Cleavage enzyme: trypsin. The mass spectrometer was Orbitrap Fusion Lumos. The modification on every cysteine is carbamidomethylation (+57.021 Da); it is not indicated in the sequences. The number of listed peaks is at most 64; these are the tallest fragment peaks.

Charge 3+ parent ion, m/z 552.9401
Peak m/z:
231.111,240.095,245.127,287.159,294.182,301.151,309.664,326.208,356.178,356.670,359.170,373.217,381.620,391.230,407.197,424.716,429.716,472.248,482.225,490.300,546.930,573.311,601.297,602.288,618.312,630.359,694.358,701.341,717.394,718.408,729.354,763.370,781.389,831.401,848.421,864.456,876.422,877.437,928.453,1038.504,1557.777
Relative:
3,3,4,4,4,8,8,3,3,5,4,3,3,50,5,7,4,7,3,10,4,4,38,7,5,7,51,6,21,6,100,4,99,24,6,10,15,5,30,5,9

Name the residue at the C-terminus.
That is lysine (K).

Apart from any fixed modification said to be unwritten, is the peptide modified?
Yes - oxidation on M10.

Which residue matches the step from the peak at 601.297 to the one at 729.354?
Measured gap 128.057 versus residue mass 128.059: a match to glutamine (Q).

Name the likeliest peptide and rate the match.
SDRLEQFSGM[+15.9949]VPFK
Match probability: 0.99

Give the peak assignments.
internal PF 245.127
y2+ 294.182
b5++ 301.151
b6-H2O++ 356.178
b6-NH3++ 356.670
b3+ 359.170
y3+ 391.230
b7-H2O++ 429.716
b4+ 472.248
b8++ 482.225
y4+ 490.300
precursor-H2O+++ 546.930
b5+ 601.297
y6-CH4SO+ 630.359
y6+ 694.358
y7-CH4SO+ 717.394
b6+ 729.354
y7-H2O+ 763.370
y7+ 781.389
a7+ 848.421
y8-CH4SO+ 864.456
b7+ 876.422
y8+ 928.453
y9-H2O+ 1038.504

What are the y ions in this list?
y2, y3, y4, y6, y7 and y8.

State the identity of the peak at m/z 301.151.
The ion observed at m/z 301.151 is b5++. It represents the first 5 residues (SDRLE), charge 2+.